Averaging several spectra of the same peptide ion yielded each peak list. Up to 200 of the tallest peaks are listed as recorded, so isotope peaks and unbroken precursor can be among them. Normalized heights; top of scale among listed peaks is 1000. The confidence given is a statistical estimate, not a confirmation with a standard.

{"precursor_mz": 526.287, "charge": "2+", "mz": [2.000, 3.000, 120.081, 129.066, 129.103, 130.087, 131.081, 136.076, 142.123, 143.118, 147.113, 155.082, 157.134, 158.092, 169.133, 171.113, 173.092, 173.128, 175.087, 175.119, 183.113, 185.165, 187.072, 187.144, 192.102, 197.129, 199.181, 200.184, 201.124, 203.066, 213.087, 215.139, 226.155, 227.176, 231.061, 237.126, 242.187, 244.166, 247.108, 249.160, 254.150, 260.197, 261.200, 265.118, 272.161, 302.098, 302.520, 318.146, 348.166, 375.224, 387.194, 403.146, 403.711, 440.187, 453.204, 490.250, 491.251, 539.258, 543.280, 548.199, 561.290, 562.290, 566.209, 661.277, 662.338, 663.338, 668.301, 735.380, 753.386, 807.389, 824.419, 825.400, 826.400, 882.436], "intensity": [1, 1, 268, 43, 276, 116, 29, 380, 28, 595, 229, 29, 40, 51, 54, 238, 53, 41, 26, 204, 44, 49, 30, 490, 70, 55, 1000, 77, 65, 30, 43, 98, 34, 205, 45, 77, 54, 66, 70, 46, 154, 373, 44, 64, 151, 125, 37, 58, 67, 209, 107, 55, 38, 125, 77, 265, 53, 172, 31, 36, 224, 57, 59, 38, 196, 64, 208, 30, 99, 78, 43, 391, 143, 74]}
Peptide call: LIYTAN(+0.98)DLK
Confidence: very strong, 99%
Modifications: deamidation on N6
Formula: C48H78N10O16
Monoisotopic mass: 1050.5597 Da
Intensity explained: 54%
Backbone bonds with an ion: 7 of 8
Stretches of unproven order: none
Assignments: 129.103 -> y1-H2O, 130.087 -> y1-NH3, 136.076 -> Y immonium, 147.113 -> y1, 155.082 -> int TA-H2O, 173.092 -> int TA, 187.072 -> int AN(+0.98), 199.181 -> a2, 200.184 -> a2 isotope, 203.066 -> int N(+0.98)D-CO, 227.176 -> b2, 231.061 -> int N(+0.98)D, 237.126 -> int YT-CO, 242.187 -> y2-H2O, 247.108 -> int YT-H2O, 260.197 -> y2, 261.200 -> y2 isotope, 265.118 -> int YT, 302.098 -> int AN(+0.98)D, 375.224 -> y3, 403.146 -> int TAN(+0.98)D, 490.250 -> y4, 491.251 -> y4 isotope, 543.280 -> y5-H2O, 561.290 -> y5, 562.290 -> y5 isotope, 662.338 -> y6, 663.338 -> y6 isotope, 807.389 -> y7-H2O, 825.400 -> y7, 826.400 -> y7 isotope

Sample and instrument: Sample from Escherichia coli. Fragmentation = HCD.